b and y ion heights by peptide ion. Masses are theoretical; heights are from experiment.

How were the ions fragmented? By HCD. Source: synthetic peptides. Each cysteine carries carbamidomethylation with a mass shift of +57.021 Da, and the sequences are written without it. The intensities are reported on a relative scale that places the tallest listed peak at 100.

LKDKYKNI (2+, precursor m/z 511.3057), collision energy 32
132.102 : 6% = y1
242.186 : 21% = b2
246.145 : 19% = y2
357.213 : 16% = b3
374.240 : 20% = y3
388.737 : 14% = b6++
445.758 : 18% = b7++
454.764 : 100% = y7++
485.308 : 8% = b4
537.303 : 12% = y4
648.372 : 15% = b5
665.398 : 18% = y5
776.466 : 13% = b6
780.425 : 94% = y6
890.509 : 7% = b7
908.520 : 31% = y7

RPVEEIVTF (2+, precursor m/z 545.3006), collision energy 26
166.086 : 40% = y1
267.134 : 96% = y2
362.703 : 8% = b6++
366.202 : 3% = y3
412.237 : 11% = b7++
462.761 : 37% = b8++
482.272 : 2% = b4
611.315 : 12% = b5
724.399 : 41% = b6
823.467 : 100% = b7
924.515 : 28% = b8

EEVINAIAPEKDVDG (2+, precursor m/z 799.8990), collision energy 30
191.066 : 13% = y2
259.092 : 70% = b2
290.135 : 1% = y3
358.161 : 60% = b3
471.245 : 9% = b4
533.257 : 19% = y5
585.288 : 6% = b5
655.335 : 4% = b12++
656.325 : 30% = b6
662.299 : 4% = y6
759.352 : 100% = y7
769.409 : 7% = b7
830.389 : 76% = y8
840.446 : 5% = b8
943.473 : 22% = y9
1014.510 : 19% = y10
1128.553 : 27% = y11
1241.637 : 10% = y12
1309.663 : 7% = b12
1340.706 : 4% = y13
1408.732 : 4% = b13

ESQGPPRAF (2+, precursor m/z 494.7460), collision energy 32
166.086 : 9% = y1
217.082 : 24% = b2
237.123 : 2% = y2
294.169 : 14% = y5++
322.679 : 1% = y6++
345.140 : 5% = b3
386.709 : 2% = y7++
393.224 : 16% = y3
402.162 : 4% = b4
490.277 : 24% = y4
587.330 : 52% = y5
644.352 : 100% = y6
772.410 : 40% = y7
859.442 : 2% = y8

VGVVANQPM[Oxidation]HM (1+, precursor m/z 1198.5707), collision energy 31
256.166 : 12% = b3
287.117 : 54% = y2
355.234 : 11% = b4
426.271 : 10% = b5
531.205 : 100% = y4
540.314 : 10% = b6
668.373 : 28% = b7
773.307 : 12% = y6
844.344 : 15% = y7
1049.520 : 8% = b10

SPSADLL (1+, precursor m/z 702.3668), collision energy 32
185.092 : 52% = b2
245.186 : 11% = y2
272.124 : 30% = b3
343.161 : 19% = b4
458.188 : 100% = b5
571.272 : 32% = b6
615.335 : 6% = y6